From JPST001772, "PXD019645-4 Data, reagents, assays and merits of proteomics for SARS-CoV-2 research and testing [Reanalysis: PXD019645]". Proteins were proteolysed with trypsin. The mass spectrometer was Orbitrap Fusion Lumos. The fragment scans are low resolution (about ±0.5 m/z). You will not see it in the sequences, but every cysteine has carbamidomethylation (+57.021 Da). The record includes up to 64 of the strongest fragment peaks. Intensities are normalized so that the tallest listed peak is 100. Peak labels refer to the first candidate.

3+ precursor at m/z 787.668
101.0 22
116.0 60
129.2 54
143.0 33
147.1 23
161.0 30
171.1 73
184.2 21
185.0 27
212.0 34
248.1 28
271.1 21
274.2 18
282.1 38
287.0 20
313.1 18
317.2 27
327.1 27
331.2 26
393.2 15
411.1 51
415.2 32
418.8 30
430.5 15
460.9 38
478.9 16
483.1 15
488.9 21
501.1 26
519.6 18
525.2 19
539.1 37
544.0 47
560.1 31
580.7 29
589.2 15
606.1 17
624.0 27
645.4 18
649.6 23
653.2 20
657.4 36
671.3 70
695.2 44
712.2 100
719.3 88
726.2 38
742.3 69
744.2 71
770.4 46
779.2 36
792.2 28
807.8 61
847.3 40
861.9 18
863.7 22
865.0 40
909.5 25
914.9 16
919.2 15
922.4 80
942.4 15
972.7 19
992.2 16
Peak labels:
* 129.2 = y1-H2O+
* 147.1 = y1+
* 161.0 = a2+
* 248.1 = y2+
* 317.2 = b3+
* 393.2 = y3-H2O+
* 411.1 = y3+
* 539.1 = y4+
* 649.6 = y10++
* 779.2 = y12++
* 807.8 = y13++
* 865.0 = y14++
* 922.4 = y15++
* 972.7 = y16++
Candidates, best first: {"STQTTNDGVCQSMCHDKYTK": "99%"}
Molecular formula: C93H149N29O37S3 | Calculated monoisotopic mass: 2359.9831 Da | Matched intensity: 24% | Bond coverage: 11 of 19 | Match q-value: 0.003 | Observed mass: 2359.982 Da